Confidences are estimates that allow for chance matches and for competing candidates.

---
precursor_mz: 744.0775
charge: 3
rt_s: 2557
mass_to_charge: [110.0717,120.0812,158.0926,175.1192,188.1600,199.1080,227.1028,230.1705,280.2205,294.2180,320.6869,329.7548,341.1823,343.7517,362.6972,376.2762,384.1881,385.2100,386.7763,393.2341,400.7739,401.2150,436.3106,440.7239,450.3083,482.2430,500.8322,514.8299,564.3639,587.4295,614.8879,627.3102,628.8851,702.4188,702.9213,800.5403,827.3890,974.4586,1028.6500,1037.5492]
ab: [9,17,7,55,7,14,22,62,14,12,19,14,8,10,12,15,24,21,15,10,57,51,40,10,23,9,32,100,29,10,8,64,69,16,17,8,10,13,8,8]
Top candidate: [+229.1629]-K[+229.1629]VNVEVEFAEPEPER, near certain
Modified residues: a TMT 6/10/11-plex tag on the N-terminus and a TMT 6/10/11-plex tag on K1; Chemical formula: C94[13C]8H162N22[15N]2O31; Precursor mass error: +2.7 ppm; Protein match: Titin (Ttn, A2ASS6); Taxon: Mus musculus; Stretches of unproven order: A9-E10, P11-E12, P13-E14
Ion assignments: 120.0812 (Imm-F), 158.0926 (y1-NH3), 175.1192 (y1), 199.1080 (int. EP-CO), 227.1028 (int. EP), 230.1705 (tag ion), 294.2180 (b1++), 343.7517 (b2++), 384.1881 (y3-NH3), 400.7739 (b3++), 401.2150 (y3), 450.3083 (b4++), 514.8299 (b5++), 564.3639 (b6++), 587.4295 (b1), 627.3102 (y5), 628.8851 (b7++), 702.4188 (b8++), 702.9213 (b8++ M+1), 800.5403 (b3), 827.3890 (y7), 974.4586 (y8), 1028.6500 (b5)

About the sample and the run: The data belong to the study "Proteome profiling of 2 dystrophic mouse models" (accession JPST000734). The sample derives from Mus musculus. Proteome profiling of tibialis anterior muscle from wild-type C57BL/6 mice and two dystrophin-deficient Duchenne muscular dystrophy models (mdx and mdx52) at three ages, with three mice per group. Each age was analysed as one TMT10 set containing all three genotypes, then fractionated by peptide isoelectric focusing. Conditions of this sample: strain: C57BL/6 background; material: tibialis anterior muscle; health: mixed: healthy and Duchenne muscular dystrophy models; time: 16 weeks of age; multiplexed genotypes: wild type, mdx, mdx52 (3 mice each); fraction: IEF fraction 46. The sample was digested using trypsin. Peptides were fragmented with HCD and the spectra were recorded on Q Exactive.